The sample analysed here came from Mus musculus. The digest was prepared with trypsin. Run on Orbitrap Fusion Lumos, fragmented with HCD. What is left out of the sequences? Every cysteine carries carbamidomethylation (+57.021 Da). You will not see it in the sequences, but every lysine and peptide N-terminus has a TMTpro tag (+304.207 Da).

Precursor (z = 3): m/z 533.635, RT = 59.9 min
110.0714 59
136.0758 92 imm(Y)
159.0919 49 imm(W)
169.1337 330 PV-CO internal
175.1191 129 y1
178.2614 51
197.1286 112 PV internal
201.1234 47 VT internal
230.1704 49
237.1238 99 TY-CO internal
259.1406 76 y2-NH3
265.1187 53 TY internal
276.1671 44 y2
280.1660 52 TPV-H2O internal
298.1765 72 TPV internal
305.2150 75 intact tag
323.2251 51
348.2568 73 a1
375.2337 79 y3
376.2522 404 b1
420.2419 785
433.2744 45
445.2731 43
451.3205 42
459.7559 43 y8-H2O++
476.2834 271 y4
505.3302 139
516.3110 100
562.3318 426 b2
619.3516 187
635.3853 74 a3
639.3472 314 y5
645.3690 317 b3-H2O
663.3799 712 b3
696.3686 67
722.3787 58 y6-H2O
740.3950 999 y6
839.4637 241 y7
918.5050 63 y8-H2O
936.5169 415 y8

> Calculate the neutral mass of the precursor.
Take the m/z, subtract 1.00728, multiply what remains by 3, and you get 1597.883 Da.

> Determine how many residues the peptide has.
The peptide is 11 residues long.

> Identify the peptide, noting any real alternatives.
AWTPVTYTVTR (99%)